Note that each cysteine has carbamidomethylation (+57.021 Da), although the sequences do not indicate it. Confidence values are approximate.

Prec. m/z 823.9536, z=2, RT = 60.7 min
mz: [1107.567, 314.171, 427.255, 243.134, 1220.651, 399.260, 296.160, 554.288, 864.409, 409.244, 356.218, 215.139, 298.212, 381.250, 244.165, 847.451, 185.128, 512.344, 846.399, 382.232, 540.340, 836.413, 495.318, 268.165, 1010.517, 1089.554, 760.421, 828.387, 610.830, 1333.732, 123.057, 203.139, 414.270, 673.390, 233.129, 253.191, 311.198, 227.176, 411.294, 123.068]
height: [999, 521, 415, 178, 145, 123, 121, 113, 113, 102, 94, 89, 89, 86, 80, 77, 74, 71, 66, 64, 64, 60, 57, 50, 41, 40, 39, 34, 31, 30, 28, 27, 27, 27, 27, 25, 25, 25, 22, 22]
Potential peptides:
1. ELALLPYSSGTTGLPK: confident, 99%
Mods: none; Molecular formula: C75H123N17O24; Calculated monoisotopic mass: 1645.8927 Da; Intensity explained: 83%; From protein: Luciferin 4-monooxygenase (PSYICH_LOCUS7509, A0A9P0CUF8); Location: 241-256; Observed mass: 1645.893 Da; Order not shown by the fragments: E1-L2, G10-T12, G13-L14, P15-K16
Ions assigned: 185.128 LA internal | 215.139 a2+ | 227.176 LL internal | 243.134 b2+ | 244.165 y2+ | 268.165 GLP internal | 296.160 b3-H2O+ | 298.212 LAL internal | 314.171 b3+ | 399.260 a4+ | 409.244 b4-H2O+ | 411.294 LALL internal | 414.270 y4+ | 427.255 b4+ | 512.344 a5+ | 540.340 b5+ | 554.288 y11++ | 610.830 y12++ | 673.390 y7+ | 760.421 y8+ | 847.451 y9+ | 1010.517 y10+ | 1089.554 y11-H2O+ | 1107.567 y11+ | 1220.651 y12+ | 1333.732 y13+

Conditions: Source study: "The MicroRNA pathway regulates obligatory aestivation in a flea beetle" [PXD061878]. The sample was prepared from Psylliodes chrysocephalus. Sample details: material: whole body, adult females (pool of 4). The protein sample was treated with trypsin for digestion. MS/MS on Q Exactive, fragmentation by HCD.